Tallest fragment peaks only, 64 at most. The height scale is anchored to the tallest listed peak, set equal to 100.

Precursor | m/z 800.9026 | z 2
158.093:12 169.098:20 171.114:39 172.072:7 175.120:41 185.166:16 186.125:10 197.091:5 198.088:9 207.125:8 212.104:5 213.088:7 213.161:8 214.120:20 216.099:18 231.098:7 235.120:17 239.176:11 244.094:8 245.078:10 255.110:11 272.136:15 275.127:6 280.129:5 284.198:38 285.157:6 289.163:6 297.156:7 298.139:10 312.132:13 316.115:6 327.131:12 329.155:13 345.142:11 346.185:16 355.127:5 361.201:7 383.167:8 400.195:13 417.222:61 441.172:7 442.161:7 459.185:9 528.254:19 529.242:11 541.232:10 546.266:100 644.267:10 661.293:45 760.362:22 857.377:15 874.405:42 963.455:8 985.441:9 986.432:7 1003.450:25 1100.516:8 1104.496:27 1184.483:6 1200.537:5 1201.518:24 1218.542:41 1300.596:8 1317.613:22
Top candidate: GLIVNTENVDEAGNR
Reliability: 0.99
Formula: C65H109N21O26
Calculated mass: 1599.7853 Da
Mass error: +3.4 ppm
Share of listed intensity explained: 80%
From protein: Lipocalin/cytosolic fatty-acid binding domain-containing protein (JEQ12_019604, A0A835ZHN9)
Location: 211-225
Protein's organism: Ovis aries
Stretches of unproven order: G1-L2
Ion assignments: y1-NH3 (158.093); b2 (171.114); int GN (172.072); y1 (175.120); int IV-CO (185.166); int VN-CO (186.125); int NT-H2O (198.088); int TE-H2O (213.088); int IV (213.161); int VN (214.120); int NT (216.099); int TE (231.098); int EN (244.094); int DE (245.078); y2-NH3 (272.136); b3 (284.198); y2 (289.163); int DEA (316.115); int NTE-H2O (327.131); y3-NH3 (329.155); int NTE (345.142); y3 (346.185); y4-NH3 (400.195); y4 (417.222); int NTEN (459.185); y5-H2O (528.254); y5-NH3 (529.242); y5 (546.266); y6-NH3 (644.267); y6 (661.293); y7 (760.362); y8-NH3 (857.377); y8 (874.405); y9-H2O (985.441); y9 (1003.450); y10 (1104.496); y11-H2O (1200.537); y11-NH3 (1201.518); y11 (1218.542); y12 (1317.613)

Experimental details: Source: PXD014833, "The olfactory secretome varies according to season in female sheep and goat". The study's record names Capra hircus and Ovis aries. The digest was prepared with trypsin. Spectra were acquired on Q Exactive.